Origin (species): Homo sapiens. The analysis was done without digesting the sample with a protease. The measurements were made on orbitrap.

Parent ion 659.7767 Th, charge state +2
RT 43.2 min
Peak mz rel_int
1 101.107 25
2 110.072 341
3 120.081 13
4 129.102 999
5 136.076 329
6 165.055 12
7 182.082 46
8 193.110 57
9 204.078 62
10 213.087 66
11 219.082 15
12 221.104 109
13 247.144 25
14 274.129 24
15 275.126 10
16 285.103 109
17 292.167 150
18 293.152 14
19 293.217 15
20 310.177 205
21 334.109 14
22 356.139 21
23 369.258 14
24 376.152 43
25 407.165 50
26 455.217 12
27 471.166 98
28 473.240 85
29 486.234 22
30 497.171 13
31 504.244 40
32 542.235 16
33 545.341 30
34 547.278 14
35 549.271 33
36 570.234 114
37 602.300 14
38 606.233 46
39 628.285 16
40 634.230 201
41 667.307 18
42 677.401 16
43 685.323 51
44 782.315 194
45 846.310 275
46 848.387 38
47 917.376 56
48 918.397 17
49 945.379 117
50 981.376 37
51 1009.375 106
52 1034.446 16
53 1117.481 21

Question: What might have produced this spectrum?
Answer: HM[Oxidation]ADYPDYKY
Chance of being right: 99%

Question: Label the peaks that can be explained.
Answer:
- 182.082: y_1+
- 310.177: y_2+
- 473.240: y_3+
- 685.323: y_5+
- 848.387: y_6+
- 1034.446: y_8+
- 285.103: b_2+
- 356.139: b_3+
- 471.166: b_4+
- 634.230: b_5+
- 846.310: b_7+
- 1009.375: b_8+
- 292.167: y_2-H2O+
- 293.152: y_2-NH3+
- 667.307: y_5-H2O+
- 1117.481: y_9-CH4SO+
- 221.104: b_2-CH4SO+
- 407.165: b_4-CH4SO+
- 570.234: b_5-CH4SO+
- 782.315: b_7-CH4SO+
- 945.379: b_8-CH4SO+
- 606.233: a_5+
- 981.376: a_8+
- 213.087: internal-PD
- 219.082: internal-M[Oxidation]A
- 334.109: internal-M[Oxidation]AD
- 376.152: internal-DYP
- 497.171: internal-M[Oxidation]ADY
- 504.244: internal-PDYK
- 101.107: imm K
- 110.072: imm H
- 136.076: imm Y